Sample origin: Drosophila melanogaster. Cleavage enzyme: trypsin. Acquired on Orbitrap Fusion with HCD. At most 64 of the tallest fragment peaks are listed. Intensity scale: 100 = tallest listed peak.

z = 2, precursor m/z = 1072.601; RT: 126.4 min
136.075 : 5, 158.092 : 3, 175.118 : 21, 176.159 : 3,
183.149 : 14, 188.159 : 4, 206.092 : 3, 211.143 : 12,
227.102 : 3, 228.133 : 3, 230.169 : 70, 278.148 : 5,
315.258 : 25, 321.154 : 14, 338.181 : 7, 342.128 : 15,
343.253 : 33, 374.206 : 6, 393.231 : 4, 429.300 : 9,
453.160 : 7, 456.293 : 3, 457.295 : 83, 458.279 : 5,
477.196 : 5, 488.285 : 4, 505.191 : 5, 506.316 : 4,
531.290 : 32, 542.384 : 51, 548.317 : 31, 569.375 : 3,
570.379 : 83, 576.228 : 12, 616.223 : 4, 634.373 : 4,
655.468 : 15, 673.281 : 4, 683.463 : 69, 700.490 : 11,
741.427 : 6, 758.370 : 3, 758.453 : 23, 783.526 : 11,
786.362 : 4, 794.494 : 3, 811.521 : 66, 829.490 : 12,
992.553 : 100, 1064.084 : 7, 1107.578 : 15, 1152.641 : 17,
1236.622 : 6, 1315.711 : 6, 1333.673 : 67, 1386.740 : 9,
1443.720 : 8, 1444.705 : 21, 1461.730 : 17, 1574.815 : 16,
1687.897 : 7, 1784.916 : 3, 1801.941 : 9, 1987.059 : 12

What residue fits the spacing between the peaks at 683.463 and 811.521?
For a gap of 128.058, the match is glutamine (Q), with residue mass 128.059.

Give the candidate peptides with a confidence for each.
(+229.16)-LNLIQPEDYAPIPIYR
Match confidence: 99%

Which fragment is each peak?
992.55 → y8
570.38 → b3
457.30 → b2
230.17 → tag ion
683.46 → b4
1333.67 → y11
811.52 → b5
542.38 → a3
343.25 → b1
531.29 → y4-17
548.32 → y4
315.26 → a1
758.45 → y6
1444.71 → y12-17
175.12 → y1
1461.73 → y12
1152.64 → b8
1574.82 → y13
655.47 → a4
342.13 → internal PED
1107.58 → y9
321.15 → y2-17
183.15 → internal PI-28
829.49 → y7
576.23 → internal PEDYA
211.14 → internal PI
783.53 → a5
1386.74 → b10
1801.94 → y15
429.30 → a2
1443.72 → y12-18
338.18 → y2
1687.90 → y14
1064.08 → precursor-17(2+)
741.43 → y6-17
1236.62 → y10
1315.71 → b9
374.21 → internal PIY
505.19 → internal PEDY
136.08 → immonium Y
673.28 → internal PEDYAP
228.13 → internal NL
158.09 → y1-17
794.49 → b5-17
1784.92 → y15-17
227.10 → internal PE

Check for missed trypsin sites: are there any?
The peptide contains none.